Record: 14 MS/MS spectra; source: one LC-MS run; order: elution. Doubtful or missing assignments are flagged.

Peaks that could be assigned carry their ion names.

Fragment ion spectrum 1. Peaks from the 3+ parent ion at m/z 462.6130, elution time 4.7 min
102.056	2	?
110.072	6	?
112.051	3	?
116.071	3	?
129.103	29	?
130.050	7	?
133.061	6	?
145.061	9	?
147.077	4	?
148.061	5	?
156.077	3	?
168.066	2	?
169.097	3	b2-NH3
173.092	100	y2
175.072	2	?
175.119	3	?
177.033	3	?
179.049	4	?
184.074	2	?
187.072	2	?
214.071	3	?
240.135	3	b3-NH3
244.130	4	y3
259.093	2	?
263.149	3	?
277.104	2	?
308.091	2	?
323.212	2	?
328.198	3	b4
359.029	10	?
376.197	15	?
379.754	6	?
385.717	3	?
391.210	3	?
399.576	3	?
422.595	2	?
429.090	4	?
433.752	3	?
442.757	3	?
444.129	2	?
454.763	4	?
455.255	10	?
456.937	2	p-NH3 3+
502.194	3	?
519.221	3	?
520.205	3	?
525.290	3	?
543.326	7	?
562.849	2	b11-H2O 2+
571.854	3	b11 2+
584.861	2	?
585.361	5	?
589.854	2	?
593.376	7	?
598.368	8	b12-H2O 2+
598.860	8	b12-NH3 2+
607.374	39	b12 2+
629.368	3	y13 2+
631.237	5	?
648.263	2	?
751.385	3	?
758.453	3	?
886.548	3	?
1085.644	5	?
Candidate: KGAAKTRKVTTAPG (prob. 90%)
Monoisotopic mass: 1384.8150 Da
Error: +1.5 ppm
Matched intensity: 43%

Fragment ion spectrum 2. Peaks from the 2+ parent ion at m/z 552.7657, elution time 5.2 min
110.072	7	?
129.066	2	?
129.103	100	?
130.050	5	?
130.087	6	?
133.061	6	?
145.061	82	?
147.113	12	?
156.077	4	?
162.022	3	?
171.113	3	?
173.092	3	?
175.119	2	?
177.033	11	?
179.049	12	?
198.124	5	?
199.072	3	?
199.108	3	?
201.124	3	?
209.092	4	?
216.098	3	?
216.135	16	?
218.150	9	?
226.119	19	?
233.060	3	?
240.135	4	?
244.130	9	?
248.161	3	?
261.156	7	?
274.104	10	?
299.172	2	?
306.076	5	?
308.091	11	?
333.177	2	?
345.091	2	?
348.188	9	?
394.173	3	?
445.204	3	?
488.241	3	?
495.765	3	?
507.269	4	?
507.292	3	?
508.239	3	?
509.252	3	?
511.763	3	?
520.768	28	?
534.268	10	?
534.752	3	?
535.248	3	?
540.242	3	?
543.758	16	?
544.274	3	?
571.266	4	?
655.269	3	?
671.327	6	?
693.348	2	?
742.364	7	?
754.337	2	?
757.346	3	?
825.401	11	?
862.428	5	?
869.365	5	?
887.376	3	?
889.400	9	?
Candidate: no confident match

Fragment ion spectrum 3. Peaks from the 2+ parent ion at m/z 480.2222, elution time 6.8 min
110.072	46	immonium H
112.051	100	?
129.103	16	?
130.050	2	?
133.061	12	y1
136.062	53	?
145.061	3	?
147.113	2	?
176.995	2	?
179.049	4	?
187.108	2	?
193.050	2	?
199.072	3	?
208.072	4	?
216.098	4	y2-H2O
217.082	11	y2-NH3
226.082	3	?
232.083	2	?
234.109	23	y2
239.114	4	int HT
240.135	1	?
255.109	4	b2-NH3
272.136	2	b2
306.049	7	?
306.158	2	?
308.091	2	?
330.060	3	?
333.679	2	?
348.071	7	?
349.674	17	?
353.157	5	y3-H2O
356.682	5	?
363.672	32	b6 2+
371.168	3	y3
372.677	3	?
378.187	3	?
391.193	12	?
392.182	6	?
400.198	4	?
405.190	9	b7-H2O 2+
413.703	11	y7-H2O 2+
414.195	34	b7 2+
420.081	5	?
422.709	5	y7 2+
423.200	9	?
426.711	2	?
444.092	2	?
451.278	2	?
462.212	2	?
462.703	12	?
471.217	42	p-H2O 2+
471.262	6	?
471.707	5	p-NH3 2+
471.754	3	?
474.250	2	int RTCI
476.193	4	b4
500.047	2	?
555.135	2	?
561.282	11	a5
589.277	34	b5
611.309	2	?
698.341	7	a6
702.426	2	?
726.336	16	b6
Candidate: DRTCIHTN (prob. 95%)
Monoisotopic mass: 958.4291 Da
Error: +0.8 ppm
Matched intensity: 50%

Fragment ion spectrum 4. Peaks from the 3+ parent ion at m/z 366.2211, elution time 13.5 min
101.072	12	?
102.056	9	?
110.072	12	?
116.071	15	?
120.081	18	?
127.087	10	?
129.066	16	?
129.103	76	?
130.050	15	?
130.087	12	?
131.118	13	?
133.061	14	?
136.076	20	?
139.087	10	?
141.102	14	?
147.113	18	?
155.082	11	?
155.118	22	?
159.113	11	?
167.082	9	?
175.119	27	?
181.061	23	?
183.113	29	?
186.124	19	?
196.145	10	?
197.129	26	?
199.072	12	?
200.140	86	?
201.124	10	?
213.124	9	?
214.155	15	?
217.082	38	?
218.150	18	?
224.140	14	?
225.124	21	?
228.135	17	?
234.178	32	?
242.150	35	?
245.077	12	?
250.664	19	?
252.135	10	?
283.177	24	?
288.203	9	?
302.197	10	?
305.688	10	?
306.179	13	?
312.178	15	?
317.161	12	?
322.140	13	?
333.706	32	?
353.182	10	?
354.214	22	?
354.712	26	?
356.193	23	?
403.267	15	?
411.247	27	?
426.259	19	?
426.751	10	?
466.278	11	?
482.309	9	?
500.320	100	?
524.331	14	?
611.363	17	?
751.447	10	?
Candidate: unidentified

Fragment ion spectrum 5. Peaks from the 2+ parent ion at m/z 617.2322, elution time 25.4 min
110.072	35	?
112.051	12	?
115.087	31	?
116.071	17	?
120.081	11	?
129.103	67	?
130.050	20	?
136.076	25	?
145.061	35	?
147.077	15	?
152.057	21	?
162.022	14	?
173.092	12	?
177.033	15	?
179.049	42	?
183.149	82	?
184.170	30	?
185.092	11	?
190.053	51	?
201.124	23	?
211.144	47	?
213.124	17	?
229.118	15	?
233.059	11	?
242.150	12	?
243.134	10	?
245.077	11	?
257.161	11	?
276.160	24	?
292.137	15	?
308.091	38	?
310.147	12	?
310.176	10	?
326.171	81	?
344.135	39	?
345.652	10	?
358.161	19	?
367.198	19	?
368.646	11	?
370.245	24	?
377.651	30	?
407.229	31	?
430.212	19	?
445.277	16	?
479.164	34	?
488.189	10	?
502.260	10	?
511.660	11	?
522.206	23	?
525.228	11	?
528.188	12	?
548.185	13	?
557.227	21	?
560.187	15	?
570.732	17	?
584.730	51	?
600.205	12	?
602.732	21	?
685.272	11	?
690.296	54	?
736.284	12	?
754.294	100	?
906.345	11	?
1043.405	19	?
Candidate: none found

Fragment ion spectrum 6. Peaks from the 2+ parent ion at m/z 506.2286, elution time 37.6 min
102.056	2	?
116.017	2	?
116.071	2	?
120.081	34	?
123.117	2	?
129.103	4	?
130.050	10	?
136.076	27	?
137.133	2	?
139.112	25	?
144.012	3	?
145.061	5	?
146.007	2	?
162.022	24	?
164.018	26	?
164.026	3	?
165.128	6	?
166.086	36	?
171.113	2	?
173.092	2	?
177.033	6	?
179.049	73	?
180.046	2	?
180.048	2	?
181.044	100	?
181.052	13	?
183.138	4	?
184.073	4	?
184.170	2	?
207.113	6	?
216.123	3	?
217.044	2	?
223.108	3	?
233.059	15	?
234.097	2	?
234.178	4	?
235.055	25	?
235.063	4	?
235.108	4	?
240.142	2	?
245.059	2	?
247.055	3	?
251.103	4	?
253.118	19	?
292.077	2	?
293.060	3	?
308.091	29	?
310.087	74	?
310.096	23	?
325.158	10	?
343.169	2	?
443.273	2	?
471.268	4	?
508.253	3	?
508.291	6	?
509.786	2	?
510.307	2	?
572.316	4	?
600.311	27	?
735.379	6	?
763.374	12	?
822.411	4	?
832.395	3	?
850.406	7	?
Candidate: unidentified

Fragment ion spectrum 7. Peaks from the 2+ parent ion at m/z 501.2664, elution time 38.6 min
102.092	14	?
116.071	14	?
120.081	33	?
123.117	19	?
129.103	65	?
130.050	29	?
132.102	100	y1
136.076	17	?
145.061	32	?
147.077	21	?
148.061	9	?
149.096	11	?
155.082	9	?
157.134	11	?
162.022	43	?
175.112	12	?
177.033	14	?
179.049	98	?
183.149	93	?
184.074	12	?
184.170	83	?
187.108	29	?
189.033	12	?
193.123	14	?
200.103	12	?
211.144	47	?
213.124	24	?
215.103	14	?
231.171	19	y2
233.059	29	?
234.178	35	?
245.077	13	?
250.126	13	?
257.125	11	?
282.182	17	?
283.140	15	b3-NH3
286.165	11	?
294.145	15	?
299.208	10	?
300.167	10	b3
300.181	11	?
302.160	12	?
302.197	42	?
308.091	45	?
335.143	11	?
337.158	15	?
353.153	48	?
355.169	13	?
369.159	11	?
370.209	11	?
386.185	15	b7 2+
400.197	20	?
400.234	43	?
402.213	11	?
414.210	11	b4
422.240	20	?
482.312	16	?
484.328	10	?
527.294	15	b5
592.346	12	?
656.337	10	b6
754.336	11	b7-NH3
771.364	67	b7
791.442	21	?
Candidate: NGKNIEDVI (prob. 98%)
Monoisotopic mass: 1000.5189 Da
Error: -0.7 ppm
Matched intensity: 17%
Likely interfering peptide: PLAQGIKFQ, charge 2, m/z 501.29; its peaks: y1 (147.08); b2 (211.14); b3 (282.18); y2 (294.15); y3 (422.24); y5 (592.35); y7 (791.44)

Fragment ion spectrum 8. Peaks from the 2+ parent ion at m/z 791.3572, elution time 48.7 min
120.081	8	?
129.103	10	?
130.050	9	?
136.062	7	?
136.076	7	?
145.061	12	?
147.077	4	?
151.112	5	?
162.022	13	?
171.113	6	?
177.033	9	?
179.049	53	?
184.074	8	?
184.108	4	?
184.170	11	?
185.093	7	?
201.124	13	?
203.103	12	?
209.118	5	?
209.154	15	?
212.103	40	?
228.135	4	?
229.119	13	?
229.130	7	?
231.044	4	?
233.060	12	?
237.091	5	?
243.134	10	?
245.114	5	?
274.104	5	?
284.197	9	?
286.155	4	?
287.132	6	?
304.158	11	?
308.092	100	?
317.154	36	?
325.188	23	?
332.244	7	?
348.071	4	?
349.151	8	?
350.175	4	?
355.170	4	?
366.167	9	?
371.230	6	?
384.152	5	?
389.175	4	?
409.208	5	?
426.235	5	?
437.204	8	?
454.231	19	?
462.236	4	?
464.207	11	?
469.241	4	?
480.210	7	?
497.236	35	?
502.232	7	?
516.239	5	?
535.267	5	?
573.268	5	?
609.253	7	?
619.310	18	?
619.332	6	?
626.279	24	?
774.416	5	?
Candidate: no confident match

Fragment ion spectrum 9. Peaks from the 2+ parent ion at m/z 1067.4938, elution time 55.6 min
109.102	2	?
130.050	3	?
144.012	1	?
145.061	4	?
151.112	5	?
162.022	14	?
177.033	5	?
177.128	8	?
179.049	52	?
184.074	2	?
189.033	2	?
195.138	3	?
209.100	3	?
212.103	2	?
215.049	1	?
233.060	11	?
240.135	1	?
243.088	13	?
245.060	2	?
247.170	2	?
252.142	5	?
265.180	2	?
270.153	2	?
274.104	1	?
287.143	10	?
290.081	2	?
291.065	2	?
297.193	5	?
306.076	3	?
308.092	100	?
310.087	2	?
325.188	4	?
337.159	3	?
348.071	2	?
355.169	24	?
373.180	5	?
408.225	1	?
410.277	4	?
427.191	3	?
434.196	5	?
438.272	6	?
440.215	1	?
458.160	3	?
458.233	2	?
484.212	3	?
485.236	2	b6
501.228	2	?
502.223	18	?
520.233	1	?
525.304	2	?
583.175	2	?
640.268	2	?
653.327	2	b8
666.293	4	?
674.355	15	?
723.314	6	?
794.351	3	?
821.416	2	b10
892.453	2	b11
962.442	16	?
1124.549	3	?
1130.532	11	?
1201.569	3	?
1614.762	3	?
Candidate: AEAAAAPAPAAGPGQM(ox)SFTFASP (prob. 55%)

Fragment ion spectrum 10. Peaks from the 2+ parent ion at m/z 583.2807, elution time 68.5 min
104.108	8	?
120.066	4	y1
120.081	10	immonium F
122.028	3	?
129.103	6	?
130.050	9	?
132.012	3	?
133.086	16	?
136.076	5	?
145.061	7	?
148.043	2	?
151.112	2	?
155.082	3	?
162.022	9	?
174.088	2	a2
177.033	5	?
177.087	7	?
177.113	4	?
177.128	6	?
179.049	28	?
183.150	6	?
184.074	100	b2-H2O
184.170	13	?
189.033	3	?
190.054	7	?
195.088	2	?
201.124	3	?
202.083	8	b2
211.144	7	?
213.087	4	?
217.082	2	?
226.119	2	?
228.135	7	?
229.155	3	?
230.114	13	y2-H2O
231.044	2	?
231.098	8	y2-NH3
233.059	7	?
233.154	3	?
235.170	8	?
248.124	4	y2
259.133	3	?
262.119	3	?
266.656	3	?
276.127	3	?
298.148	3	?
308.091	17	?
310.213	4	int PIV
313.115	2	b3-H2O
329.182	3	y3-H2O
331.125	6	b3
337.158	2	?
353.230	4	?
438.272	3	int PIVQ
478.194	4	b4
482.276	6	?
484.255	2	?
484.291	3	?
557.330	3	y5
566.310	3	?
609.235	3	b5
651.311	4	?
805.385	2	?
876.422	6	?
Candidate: NSEFMPIVQT (prob. 95%)
Monoisotopic mass: 1164.5485 Da
Error: -1.4 ppm
Matched intensity: 40%

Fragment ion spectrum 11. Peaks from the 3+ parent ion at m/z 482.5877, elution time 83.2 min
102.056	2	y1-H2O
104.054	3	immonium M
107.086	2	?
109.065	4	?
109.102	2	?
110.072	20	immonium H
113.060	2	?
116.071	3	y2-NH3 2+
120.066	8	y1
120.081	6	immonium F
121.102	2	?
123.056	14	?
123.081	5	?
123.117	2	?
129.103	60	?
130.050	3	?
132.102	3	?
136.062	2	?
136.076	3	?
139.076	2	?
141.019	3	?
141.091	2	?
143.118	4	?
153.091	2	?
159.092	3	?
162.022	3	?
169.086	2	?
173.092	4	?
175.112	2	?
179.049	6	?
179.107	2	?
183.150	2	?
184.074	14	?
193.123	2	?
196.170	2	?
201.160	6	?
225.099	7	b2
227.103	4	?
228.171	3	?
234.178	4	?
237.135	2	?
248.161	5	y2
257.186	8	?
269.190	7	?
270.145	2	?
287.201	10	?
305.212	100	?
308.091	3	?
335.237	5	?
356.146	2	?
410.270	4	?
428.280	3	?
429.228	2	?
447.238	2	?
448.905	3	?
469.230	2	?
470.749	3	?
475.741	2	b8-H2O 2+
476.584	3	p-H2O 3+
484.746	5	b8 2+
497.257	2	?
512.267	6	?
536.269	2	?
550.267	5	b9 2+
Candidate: HSFKPEELMVKT (prob. 40%)

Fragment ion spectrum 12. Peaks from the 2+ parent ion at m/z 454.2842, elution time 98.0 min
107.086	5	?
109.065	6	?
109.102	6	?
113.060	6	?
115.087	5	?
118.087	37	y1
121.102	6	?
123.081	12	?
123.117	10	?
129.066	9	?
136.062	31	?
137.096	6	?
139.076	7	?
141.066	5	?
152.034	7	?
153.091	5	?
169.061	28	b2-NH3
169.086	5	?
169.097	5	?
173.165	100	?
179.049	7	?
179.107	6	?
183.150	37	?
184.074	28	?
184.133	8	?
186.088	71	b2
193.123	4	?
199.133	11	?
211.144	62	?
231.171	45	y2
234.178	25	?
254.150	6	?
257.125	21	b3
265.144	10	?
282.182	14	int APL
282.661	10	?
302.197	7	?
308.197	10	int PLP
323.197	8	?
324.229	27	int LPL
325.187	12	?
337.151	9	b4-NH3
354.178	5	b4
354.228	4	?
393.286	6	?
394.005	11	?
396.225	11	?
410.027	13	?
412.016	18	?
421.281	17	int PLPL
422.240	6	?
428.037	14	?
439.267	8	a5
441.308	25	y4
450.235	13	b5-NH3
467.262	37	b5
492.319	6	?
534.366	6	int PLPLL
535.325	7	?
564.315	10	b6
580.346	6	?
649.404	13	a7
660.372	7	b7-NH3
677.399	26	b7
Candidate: GQAPLPLLV (prob. 99%)
Monoisotopic mass: 906.5539 Da
Error: -0.0 ppm
Matched intensity: 43%

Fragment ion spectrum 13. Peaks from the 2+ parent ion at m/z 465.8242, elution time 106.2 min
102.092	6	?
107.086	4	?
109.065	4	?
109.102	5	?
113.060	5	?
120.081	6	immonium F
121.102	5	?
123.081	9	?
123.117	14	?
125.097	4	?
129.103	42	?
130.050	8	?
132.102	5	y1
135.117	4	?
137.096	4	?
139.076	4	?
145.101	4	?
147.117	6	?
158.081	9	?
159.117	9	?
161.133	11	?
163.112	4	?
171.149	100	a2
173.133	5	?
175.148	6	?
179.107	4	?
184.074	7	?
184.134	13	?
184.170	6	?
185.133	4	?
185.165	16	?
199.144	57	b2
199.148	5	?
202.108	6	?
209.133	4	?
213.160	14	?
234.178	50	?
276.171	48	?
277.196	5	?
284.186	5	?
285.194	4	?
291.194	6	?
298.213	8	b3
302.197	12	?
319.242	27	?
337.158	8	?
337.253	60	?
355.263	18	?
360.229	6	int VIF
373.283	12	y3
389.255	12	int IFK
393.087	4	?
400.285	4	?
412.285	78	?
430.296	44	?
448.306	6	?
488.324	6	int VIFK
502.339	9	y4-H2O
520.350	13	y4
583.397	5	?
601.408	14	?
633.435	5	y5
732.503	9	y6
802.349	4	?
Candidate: VVVIFKLL (prob. 90%)
Monoisotopic mass: 929.6314 Da
Error: +2.7 ppm
Matched intensity: 28%

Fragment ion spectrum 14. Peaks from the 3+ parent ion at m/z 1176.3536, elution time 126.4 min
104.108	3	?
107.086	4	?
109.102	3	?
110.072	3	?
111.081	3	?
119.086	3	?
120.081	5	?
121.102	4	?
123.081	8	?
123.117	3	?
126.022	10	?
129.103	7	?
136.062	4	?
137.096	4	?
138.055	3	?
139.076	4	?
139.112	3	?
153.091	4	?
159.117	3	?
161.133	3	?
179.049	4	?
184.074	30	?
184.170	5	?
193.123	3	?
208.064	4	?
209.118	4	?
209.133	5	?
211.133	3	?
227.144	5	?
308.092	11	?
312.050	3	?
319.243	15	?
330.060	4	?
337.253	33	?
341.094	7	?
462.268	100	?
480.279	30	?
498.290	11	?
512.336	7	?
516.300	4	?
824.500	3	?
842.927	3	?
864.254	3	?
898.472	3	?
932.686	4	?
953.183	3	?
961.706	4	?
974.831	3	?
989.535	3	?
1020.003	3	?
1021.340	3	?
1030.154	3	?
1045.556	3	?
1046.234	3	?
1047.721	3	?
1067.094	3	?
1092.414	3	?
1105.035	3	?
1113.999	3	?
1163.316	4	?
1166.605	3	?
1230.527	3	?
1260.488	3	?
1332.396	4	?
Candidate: no reliable match

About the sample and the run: The biological material was derived from Mus musculus. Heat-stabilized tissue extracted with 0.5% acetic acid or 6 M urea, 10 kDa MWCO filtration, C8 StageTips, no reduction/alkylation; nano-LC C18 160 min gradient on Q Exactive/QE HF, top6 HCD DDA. The peptides under study were measured in the absence of a protease digestion step. How were the ions fragmented? By HCD.